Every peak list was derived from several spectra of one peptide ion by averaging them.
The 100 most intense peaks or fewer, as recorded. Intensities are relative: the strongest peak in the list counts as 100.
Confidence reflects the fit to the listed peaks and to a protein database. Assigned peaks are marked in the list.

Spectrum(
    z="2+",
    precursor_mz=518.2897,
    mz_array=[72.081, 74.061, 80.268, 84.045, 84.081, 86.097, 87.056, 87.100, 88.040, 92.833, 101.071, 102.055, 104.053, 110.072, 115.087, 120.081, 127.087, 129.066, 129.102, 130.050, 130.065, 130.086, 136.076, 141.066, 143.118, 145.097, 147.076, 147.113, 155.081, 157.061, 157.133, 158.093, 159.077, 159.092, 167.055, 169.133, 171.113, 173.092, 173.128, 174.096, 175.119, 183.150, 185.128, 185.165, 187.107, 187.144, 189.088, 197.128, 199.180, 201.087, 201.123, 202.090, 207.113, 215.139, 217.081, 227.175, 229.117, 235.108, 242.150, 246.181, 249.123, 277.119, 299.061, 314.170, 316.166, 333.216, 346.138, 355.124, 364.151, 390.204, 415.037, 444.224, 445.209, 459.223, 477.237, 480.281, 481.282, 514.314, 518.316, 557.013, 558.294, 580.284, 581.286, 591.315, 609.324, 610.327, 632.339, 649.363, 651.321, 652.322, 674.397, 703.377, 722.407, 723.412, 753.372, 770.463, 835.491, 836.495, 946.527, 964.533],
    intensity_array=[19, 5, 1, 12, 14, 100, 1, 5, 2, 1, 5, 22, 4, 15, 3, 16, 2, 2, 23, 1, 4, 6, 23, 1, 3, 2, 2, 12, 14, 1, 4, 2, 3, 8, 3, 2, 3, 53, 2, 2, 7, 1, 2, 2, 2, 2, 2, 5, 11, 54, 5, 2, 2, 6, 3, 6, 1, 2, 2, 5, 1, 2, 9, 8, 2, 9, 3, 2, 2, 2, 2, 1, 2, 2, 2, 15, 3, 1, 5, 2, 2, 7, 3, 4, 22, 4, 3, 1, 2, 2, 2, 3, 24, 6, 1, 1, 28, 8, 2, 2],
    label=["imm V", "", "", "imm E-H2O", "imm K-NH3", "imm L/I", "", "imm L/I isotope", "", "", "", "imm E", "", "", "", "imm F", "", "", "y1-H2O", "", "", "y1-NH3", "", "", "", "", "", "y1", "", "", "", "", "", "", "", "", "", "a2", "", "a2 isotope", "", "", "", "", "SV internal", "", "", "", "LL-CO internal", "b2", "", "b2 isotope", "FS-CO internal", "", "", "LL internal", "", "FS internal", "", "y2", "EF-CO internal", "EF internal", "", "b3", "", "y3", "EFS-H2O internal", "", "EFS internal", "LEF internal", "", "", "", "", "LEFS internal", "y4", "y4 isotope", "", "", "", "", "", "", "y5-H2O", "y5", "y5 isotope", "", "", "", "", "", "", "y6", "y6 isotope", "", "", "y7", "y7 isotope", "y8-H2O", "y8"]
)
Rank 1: AELLEFSVK [99%]
Elemental formula: C48H78N10O15
Calculated monoisotopic mass: 1034.5648 Da
Stretches of unproven order: none

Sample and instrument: The sample was prepared from Escherichia coli. Dissociation method: HCD.